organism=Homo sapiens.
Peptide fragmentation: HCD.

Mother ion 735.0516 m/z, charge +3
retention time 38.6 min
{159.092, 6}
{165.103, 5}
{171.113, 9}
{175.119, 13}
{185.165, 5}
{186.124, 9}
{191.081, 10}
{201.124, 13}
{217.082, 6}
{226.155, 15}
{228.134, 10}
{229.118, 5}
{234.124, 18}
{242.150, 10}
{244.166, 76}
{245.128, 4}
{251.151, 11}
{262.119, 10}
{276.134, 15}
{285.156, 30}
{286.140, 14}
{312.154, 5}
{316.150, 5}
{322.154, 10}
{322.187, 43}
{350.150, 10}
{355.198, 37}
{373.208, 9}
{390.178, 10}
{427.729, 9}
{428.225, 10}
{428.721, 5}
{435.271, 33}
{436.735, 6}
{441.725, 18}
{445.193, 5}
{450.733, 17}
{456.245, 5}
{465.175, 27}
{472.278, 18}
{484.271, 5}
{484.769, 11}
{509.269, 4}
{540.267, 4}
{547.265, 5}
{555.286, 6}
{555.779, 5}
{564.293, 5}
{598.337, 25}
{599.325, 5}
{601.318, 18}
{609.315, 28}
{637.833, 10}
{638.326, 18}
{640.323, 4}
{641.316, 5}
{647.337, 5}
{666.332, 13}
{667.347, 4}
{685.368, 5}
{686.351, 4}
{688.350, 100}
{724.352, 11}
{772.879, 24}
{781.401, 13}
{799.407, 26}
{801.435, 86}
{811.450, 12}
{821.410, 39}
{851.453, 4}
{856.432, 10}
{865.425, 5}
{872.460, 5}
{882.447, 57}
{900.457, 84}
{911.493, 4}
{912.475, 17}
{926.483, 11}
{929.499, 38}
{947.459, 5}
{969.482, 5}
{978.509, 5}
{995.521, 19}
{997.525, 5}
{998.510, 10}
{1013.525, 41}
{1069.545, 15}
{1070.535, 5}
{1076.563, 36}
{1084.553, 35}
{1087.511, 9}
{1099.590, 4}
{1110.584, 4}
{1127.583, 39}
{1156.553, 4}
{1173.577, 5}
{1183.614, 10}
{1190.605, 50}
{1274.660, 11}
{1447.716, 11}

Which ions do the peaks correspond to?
{"y_2": 244.166, "y_3": 373.208, "y_4": 472.278, "y_5": 601.318, "y_6": 688.350, "y_7": 801.435, "y_8": 929.499, "y_9": 1076.563, "y_10": 1190.605, "b_3": 322.187, "b_4": 435.271, "b_5": 598.337, "b_6": 685.368, "b_7": 799.407, "b_8": 900.457, "b_8 2+": 450.733, "b_10": 1127.583, "b_10 2+": 564.293, "b_11": 1274.660, "b_11 2+": 637.833, "y_2-H2O": 226.155, "y_3-H2O": 355.198, "y_8-NH3": 912.475, "y_8-H2O 2+": 456.245, "y_10-NH3": 1173.577, "b_7-H2O": 781.401, "b_8-H2O": 882.447, "b_8-H2O 2+": 441.725, "b_9-H2O": 995.521, "b_10-H2O 2+": 555.286, "b_10-NH3 2+": 555.779, "a_8": 872.460, "a_10": 1099.590, "internal-IS": 201.124, "internal-SE": 217.082, "internal-LN": 228.134, "internal-EV": 229.118, "internal-NF-CO": 234.124, "internal-QI": 242.150, "internal-LH": 251.151, "internal-NF": 262.119, "internal-FQ": 276.134, "internal-SEV": 316.150, "internal-NFQ": 390.178, "internal-SEVE": 445.193}

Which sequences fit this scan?
ALHLYSNTLNFQISEVEPK, 99%

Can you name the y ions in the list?
y2, y3, y4, y5, y6, y7, y8, y9 and y10.

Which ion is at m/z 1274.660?
m/z 1274.660, ion b_11, the first 11 residues (ALHLYSNTLNF), charge 1+.

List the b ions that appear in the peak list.
b3, b4, b5, b6, b7, b8, b10 and b11.

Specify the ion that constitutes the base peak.
At m/z 688.350 the ion is y_6, which denotes the last 6 residues (SEVEPK), charge 1+.